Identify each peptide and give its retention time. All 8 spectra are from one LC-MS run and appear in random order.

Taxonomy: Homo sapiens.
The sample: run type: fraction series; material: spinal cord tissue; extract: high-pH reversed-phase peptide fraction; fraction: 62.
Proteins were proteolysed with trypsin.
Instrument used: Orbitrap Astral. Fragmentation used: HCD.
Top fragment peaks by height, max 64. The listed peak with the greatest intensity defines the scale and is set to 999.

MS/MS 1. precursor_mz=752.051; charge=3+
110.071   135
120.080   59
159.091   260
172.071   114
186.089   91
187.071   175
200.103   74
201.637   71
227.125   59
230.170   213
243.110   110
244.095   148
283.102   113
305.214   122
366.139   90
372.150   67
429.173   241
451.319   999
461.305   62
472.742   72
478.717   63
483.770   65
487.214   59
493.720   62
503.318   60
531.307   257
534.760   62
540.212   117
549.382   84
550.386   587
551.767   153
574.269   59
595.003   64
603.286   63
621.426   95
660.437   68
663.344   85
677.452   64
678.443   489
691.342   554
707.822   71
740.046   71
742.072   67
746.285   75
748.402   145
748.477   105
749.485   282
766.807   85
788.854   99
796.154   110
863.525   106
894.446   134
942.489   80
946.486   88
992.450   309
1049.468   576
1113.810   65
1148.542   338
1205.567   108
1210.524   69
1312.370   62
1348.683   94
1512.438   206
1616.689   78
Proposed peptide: (tmtpro)-PEC(cam)WDGVGEGNAGAVK(tmtpro)
Confidence: 99%
Alternative assignments: -
Explained peaks:
110.071   135 <none>
120.080   59 <none>
159.091   260 <immonium W>
172.071   114 <internal-GN>
186.089   91 <internal-NA>
187.071   175 <internal-GE>
200.103   74 <internal-AGA>
201.637   71 <none>
227.125   59 <none>
230.170   213 <none>
243.110   110 <internal-GNA>
244.095   148 <internal-GEG>
283.102   113 <none>
305.214   122 <intact tag>
366.139   90 <none>
372.150   67 <internal-EGNA>
429.173   241 <none>
451.319   999 <y1+>
461.305   62 <none>
472.742   72 <none>
478.717   63 <none>
483.770   65 <none>
487.214   59 <none>
493.720   62 <none>
503.318   60 <a2+>
531.307   257 <b2+>
534.760   62 <none>
540.212   117 <none>
549.382   84 <none>
550.386   587 <y2+>
551.767   153 <none>
574.269   59 <none>
595.003   64 <none>
603.286   63 <none>
621.426   95 <y3+>
660.437   68 <y4-H2O+>
663.344   85 <a3+>
677.452   64 <none>
678.443   489 <y4+>
691.342   554 <b3+>
707.822   71 <none>
740.046   71 <none>
742.072   67 <none>
746.285   75 <none>
748.402   145 <none>
748.477   105 <none>
749.485   282 <y5+>
766.807   85 <none>
788.854   99 <none>
796.154   110 <none>
863.525   106 <y6+>
894.446   134 <none>
942.489   80 <none>
946.486   88 <none>
992.450   309 <b5+>
1049.468   576 <b6+>
1113.810   65 <none>
1148.542   338 <b7+>
1205.567   108 <b8+>
1210.524   69 <none>
1312.370   62 <none>
1348.683   94 <none>
1512.438   206 <none>
1616.689   78 <b13-NH3+>
Recorded at 6.5 min

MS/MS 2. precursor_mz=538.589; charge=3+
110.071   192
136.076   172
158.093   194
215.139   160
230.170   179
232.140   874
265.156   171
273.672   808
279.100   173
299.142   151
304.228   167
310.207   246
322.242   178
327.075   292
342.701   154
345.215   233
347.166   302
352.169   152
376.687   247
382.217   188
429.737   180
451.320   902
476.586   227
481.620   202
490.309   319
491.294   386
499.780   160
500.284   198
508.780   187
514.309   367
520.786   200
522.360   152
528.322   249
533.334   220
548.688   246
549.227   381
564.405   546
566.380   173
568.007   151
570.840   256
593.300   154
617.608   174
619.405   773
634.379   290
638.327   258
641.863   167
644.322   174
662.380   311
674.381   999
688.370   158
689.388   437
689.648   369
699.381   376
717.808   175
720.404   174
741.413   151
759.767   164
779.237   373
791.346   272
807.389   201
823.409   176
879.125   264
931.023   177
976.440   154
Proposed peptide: (tmtpro)-WM(ox)GGAELSDDGR
Confidence: 99%
Alternative assignments: -
Explained peaks:
110.071   192 <none>
136.076   172 <none>
158.093   194 <y1-NH3+>
215.139   160 <none>
230.170   179 <none>
232.140   874 <y2+>
265.156   171 <none>
273.672   808 <none>
279.100   173 <none>
299.142   151 <none>
304.228   167 <none>
310.207   246 <none>
322.242   178 <none>
327.075   292 <none>
342.701   154 <none>
345.215   233 <none>
347.166   302 <y3+>
352.169   152 <none>
376.687   247 <none>
382.217   188 <none>
429.737   180 <none>
451.320   902 <none>
476.586   227 <none>
481.620   202 <none>
490.309   319 <none>
491.294   386 <b1+>
499.780   160 <none>
500.284   198 <none>
508.780   187 <none>
514.309   367 <none>
520.786   200 <none>
522.360   152 <none>
528.322   249 <none>
533.334   220 <none>
548.688   246 <none>
549.227   381 <y5+>
564.405   546 <none>
566.380   173 <none>
568.007   151 <none>
570.840   256 <none>
593.300   154 <none>
617.608   174 <none>
619.405   773 <none>
634.379   290 <none>
638.327   258 <b2+>
641.863   167 <none>
644.322   174 <none>
662.380   311 <none>
674.381   999 <none>
688.370   158 <b4-CH4SO+>
689.388   437 <none>
689.648   369 <none>
699.381   376 <none>
717.808   175 <none>
720.404   174 <none>
741.413   151 <none>
759.767   164 <none>
779.237   373 <none>
791.346   272 <y7+>
807.389   201 <none>
823.409   176 <b5+>
879.125   264 <none>
931.023   177 <none>
976.440   154 <y10+>
Recorded at 3.9 min

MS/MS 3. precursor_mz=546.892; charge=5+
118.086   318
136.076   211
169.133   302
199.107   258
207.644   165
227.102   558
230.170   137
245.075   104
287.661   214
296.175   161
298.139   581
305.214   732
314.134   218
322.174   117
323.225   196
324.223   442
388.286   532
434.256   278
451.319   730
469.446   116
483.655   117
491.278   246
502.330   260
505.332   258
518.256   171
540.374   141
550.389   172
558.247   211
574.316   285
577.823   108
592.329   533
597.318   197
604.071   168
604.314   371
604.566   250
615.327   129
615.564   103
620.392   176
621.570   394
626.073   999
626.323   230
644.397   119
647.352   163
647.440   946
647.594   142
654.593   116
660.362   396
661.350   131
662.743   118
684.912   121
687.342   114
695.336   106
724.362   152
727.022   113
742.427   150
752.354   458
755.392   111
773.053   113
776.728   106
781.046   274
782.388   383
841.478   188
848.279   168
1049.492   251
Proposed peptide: (tmtpro)-EGTC(cam)PEAPTDEC(cam)K(tmtpro)PVK(tmtpro)
Confidence: 99%
Alternative assignments: -
Explained peaks:
118.086   318 <none>
136.076   211 <none>
169.133   302 <none>
199.107   258 <none>
207.644   165 <none>
227.102   558 <none>
230.170   137 <none>
245.075   104 <none>
287.661   214 <none>
296.175   161 <none>
298.139   581 <internal-PEA>
305.214   732 <intact tag>
314.134   218 <internal-PTD>
322.174   117 <none>
323.225   196 <none>
324.223   442 <y3++>
388.286   532 <none>
434.256   278 <b1+>
451.319   730 <y1+>
469.446   116 <none>
483.655   117 <none>
491.278   246 <b2+>
502.330   260 <none>
505.332   258 <none>
518.256   171 <none>
540.374   141 <y4++>
550.389   172 <y2+>
558.247   211 <none>
574.316   285 <b3-H2O+>
577.823   108 <none>
592.329   533 <b3+>
597.318   197 <none>
604.071   168 <none>
604.314   371 <none>
604.566   250 <none>
615.327   129 <none>
615.564   103 <none>
620.392   176 <y5++>
621.570   394 <none>
626.073   999 <none>
626.323   230 <none>
644.397   119 <none>
647.352   163 <none>
647.440   946 <y3+>
647.594   142 <none>
654.593   116 <none>
660.362   396 <y12+++>
661.350   131 <none>
662.743   118 <none>
684.912   121 <y6++>
687.342   114 <none>
695.336   106 <none>
724.362   152 <a4+>
727.022   113 <none>
742.427   150 <y7++>
752.354   458 <b4+>
755.392   111 <none>
773.053   113 <none>
776.728   106 <none>
781.046   274 <none>
782.388   383 <none>
841.478   188 <y9++>
848.279   168 <none>
1049.492   251 <b7+>
Recorded at 3.3 min

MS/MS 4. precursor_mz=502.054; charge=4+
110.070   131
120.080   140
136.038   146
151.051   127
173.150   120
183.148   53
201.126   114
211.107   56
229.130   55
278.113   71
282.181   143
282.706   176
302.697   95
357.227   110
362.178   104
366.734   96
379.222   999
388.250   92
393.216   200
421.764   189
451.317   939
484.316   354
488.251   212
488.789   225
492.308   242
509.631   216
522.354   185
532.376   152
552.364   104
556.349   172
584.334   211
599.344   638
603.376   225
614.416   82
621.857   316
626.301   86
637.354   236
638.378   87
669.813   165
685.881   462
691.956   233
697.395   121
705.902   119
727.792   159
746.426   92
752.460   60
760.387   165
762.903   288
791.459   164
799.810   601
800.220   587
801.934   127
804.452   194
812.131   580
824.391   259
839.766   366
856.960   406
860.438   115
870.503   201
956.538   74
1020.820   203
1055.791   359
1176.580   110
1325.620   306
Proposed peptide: (tmtpro)-AIMHLLQMQALK(tmtpro)
Confidence: 95%
Alternative assignments: -
Explained peaks:
110.070   131 <immonium H>
120.080   140 <none>
136.038   146 <none>
151.051   127 <none>
173.150   120 <none>
183.148   53 <none>
201.126   114 <none>
211.107   56 <none>
229.130   55 <none>
278.113   71 <none>
282.181   143 <none>
282.706   176 <y2++>
302.697   95 <none>
357.227   110 <none>
362.178   104 <none>
366.734   96 <none>
379.222   999 <b4++>
388.250   92 <none>
393.216   200 <none>
421.764   189 <none>
451.317   939 <y1+>
484.316   354 <none>
488.251   212 <none>
488.789   225 <none>
492.308   242 <b6++>
509.631   216 <none>
522.354   185 <none>
532.376   152 <none>
552.364   104 <none>
556.349   172 <none>
584.334   211 <none>
599.344   638 <none>
603.376   225 <none>
614.416   82 <none>
621.857   316 <b8++>
626.301   86 <none>
637.354   236 <none>
638.378   87 <none>
669.813   165 <none>
685.881   462 <b9++>
691.956   233 <none>
697.395   121 <none>
705.902   119 <none>
727.792   159 <none>
746.426   92 <none>
752.460   60 <none>
760.387   165 <none>
762.903   288 <none>
791.459   164 <none>
799.810   601 <none>
800.220   587 <none>
801.934   127 <none>
804.452   194 <none>
812.131   580 <none>
824.391   259 <none>
839.766   366 <none>
856.960   406 <none>
860.438   115 <none>
870.503   201 <b5+>
956.538   74 <none>
1020.820   203 <none>
1055.791   359 <none>
1176.580   110 <none>
1325.620   306 <none>
Recorded at 12.3 min

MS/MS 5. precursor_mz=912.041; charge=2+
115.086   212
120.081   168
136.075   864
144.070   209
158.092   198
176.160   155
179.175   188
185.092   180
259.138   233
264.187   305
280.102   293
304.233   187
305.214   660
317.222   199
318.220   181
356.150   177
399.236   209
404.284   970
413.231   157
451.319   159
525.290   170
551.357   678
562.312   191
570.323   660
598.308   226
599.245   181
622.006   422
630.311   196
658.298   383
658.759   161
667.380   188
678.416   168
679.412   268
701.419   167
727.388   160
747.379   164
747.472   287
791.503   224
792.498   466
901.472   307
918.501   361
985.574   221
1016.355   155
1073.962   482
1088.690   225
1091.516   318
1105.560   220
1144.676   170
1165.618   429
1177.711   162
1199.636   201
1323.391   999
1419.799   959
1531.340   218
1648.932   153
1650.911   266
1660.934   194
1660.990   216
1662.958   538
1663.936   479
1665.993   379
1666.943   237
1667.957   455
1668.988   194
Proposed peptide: (tmtpro)-VFQLLPSFPTLTR
Confidence: 99%
Alternative assignments: -
Explained peaks:
115.086   212 <none>
120.081   168 <immonium F>
136.075   864 <none>
144.070   209 <none>
158.092   198 <y1-NH3+>
176.160   155 <none>
179.175   188 <none>
185.092   180 <none>
259.138   233 <y2-NH3+>
264.187   305 <none>
280.102   293 <none>
304.233   187 <none>
305.214   660 <intact tag>
317.222   199 <none>
318.220   181 <none>
356.150   177 <none>
399.236   209 <none>
404.284   970 <b1+>
413.231   157 <none>
451.319   159 <none>
525.290   170 <none>
551.357   678 <b2+>
562.312   191 <none>
570.323   660 <y5-NH3+>
598.308   226 <none>
599.245   181 <none>
622.006   422 <none>
630.311   196 <none>
658.298   383 <none>
658.759   161 <none>
667.380   188 <none>
678.416   168 <none>
679.412   268 <b3+>
701.419   167 <none>
727.388   160 <none>
747.379   164 <none>
747.472   287 <none>
791.503   224 <none>
792.498   466 <b4+>
901.472   307 <y8-NH3+>
918.501   361 <y8+>
985.574   221 <none>
1016.355   155 <none>
1073.962   482 <none>
1088.690   225 <none>
1091.516   318 <none>
1105.560   220 <none>
1144.676   170 <y10+>
1165.618   429 <none>
1177.711   162 <none>
1199.636   201 <none>
1323.391   999 <none>
1419.799   959 <y12+>
1531.340   218 <none>
1648.932   153 <none>
1650.911   266 <none>
1660.934   194 <none>
1660.990   216 <none>
1662.958   538 <none>
1663.936   479 <none>
1665.993   379 <none>
1666.943   237 <none>
1667.957   455 <none>
1668.988   194 <none>
Recorded at 15.4 min

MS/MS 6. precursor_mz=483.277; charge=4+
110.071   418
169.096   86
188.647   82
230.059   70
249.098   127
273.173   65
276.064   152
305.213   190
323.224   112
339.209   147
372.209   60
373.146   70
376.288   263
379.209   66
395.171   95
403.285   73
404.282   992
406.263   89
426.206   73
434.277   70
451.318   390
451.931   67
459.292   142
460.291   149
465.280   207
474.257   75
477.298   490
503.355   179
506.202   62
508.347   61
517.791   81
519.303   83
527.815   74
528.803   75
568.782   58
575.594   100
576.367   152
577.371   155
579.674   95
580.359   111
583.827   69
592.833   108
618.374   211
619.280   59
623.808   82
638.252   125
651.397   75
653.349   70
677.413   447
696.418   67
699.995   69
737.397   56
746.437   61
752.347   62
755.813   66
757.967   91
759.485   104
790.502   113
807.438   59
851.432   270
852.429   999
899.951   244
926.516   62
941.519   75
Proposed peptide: (tmtpro)-VVDQEQHLPEK(tmtpro)
Confidence: 99%
Alternative assignments: -
Explained peaks:
110.071   418 <immonium H>
169.096   86 <none>
188.647   82 <none>
230.059   70 <none>
249.098   127 <none>
273.173   65 <none>
276.064   152 <none>
305.213   190 <intact tag>
323.224   112 <none>
339.209   147 <y3++>
372.209   60 <none>
373.146   70 <none>
376.288   263 <a1+>
379.209   66 <internal-QHL>
395.171   95 <none>
403.285   73 <none>
404.282   992 <b1+>
406.263   89 <none>
426.206   73 <none>
434.277   70 <none>
451.318   390 <y1+>
451.931   67 <none>
459.292   142 <none>
460.291   149 <none>
465.280   207 <none>
474.257   75 <none>
477.298   490 <none>
503.355   179 <b2+>
506.202   62 <none>
508.347   61 <none>
517.791   81 <none>
519.303   83 <y6-H2O++>
527.815   74 <none>
528.803   75 <none>
568.782   58 <none>
575.594   100 <none>
576.367   152 <none>
577.371   155 <none>
579.674   95 <none>
580.359   111 <y2+>
583.827   69 <y7-H2O++>
592.833   108 <y7++>
618.374   211 <b3+>
619.280   59 <none>
623.808   82 <none>
638.252   125 <none>
651.397   75 <none>
653.349   70 <none>
677.413   447 <y3+>
696.418   67 <none>
699.995   69 <none>
737.397   56 <none>
746.437   61 <b4+>
752.347   62 <none>
755.813   66 <none>
757.967   91 <none>
759.485   104 <none>
790.502   113 <y4+>
807.438   59 <none>
851.432   270 <none>
852.429   999 <none>
899.951   244 <none>
926.516   62 <none>
941.519   75 <none>
Recorded at 3.5 min

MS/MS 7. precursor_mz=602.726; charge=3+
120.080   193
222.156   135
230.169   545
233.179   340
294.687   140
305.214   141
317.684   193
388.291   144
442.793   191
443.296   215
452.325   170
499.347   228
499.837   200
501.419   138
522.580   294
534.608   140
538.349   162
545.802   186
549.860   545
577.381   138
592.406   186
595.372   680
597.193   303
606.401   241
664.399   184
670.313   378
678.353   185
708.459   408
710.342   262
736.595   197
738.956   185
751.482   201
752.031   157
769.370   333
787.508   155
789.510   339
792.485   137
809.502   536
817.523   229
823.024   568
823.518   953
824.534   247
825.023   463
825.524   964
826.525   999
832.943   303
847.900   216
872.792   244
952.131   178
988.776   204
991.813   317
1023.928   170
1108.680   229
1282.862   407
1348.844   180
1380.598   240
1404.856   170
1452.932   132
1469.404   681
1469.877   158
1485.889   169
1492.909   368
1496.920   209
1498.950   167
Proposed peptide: (tmtpro)-K(tmtpro)FLTLGSK(tmtpro)
Confidence: 99%
Alternative assignments: -
Explained peaks:
120.080   193 <immonium F>
222.156   135 <none>
230.169   545 <none>
233.179   340 <none>
294.687   140 <none>
305.214   141 <intact tag>
317.684   193 <none>
388.291   144 <none>
442.793   191 <b2++>
443.296   215 <b2++ isotope>
452.325   170 <none>
499.347   228 <none>
499.837   200 <none>
501.419   138 <none>
522.580   294 <none>
534.608   140 <none>
538.349   162 <y2+>
545.802   186 <none>
549.860   545 <b4++>
577.381   138 <none>
592.406   186 <none>
595.372   680 <y3+>
597.193   303 <none>
606.401   241 <b5++>
664.399   184 <none>
670.313   378 <none>
678.353   185 <none>
708.459   408 <y4+>
710.342   262 <none>
736.595   197 <none>
738.956   185 <none>
751.482   201 <none>
752.031   157 <none>
769.370   333 <none>
787.508   155 <none>
789.510   339 <none>
792.485   137 <none>
809.502   536 <y5+>
817.523   229 <none>
823.024   568 <none>
823.518   953 <none>
824.534   247 <none>
825.023   463 <none>
825.524   964 <none>
826.525   999 <none>
832.943   303 <none>
847.900   216 <none>
872.792   244 <none>
952.131   178 <none>
988.776   204 <none>
991.813   317 <none>
1023.928   170 <none>
1108.680   229 <none>
1282.862   407 <none>
1348.844   180 <none>
1380.598   240 <none>
1404.856   170 <none>
1452.932   132 <none>
1469.404   681 <none>
1469.877   158 <none>
1485.889   169 <none>
1492.909   368 <none>
1496.920   209 <none>
1498.950   167 <none>
Recorded at 7.1 min

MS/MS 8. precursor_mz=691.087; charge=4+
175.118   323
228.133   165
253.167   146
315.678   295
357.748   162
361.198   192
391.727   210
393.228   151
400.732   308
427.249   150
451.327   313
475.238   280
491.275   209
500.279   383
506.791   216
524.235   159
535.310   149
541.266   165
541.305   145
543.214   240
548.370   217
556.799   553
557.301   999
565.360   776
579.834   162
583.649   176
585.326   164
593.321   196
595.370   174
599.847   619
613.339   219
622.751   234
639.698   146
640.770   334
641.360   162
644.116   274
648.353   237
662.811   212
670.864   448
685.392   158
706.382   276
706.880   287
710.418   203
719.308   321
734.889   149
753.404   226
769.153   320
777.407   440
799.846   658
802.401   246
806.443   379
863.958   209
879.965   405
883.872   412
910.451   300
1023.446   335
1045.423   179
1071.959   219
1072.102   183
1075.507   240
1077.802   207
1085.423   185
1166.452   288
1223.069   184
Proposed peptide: (tmtpro)-SHTVAAQGGINAALGNM(ox)EEDNWR
Confidence: 99%
Alternative assignments: -
Explained peaks:
175.118   323 <y1+>
228.133   165 <internal-GGI>
253.167   146 <none>
315.678   295 <b3++>
357.748   162 <none>
361.198   192 <y2+>
391.727   210 <b5-H2O++>
393.228   151 <none>
400.732   308 <b5++>
427.249   150 <b6-H2O++>
451.327   313 <none>
475.238   280 <y3+>
491.275   209 <b7-H2O++>
500.279   383 <b7++>
506.791   216 <none>
524.235   159 <none>
535.310   149 <none>
541.266   165 <none>
541.305   145 <none>
543.214   240 <none>
548.370   217 <none>
556.799   553 <none>
557.301   999 <b9++>
565.360   776 <none>
579.834   162 <none>
583.649   176 <none>
585.326   164 <none>
593.321   196 <none>
595.370   174 <none>
599.847   619 <none>
613.339   219 <none>
622.751   234 <none>
639.698   146 <none>
640.770   334 <none>
641.360   162 <none>
644.116   274 <none>
648.353   237 <none>
662.811   212 <none>
670.864   448 <b11++>
685.392   158 <none>
706.382   276 <b12++>
706.880   287 <b12++ isotope>
710.418   203 <none>
719.308   321 <y5+>
734.889   149 <none>
753.404   226 <none>
769.153   320 <none>
777.407   440 <none>
799.846   658 <none>
802.401   246 <none>
806.443   379 <none>
863.958   209 <none>
879.965   405 <none>
883.872   412 <none>
910.451   300 <none>
1023.446   335 <none>
1045.423   179 <y8-CH4SO+>
1071.959   219 <none>
1072.102   183 <none>
1075.507   240 <none>
1077.802   207 <none>
1085.423   185 <none>
1166.452   288 <y9+>
1223.069   184 <none>
Recorded at 4.7 min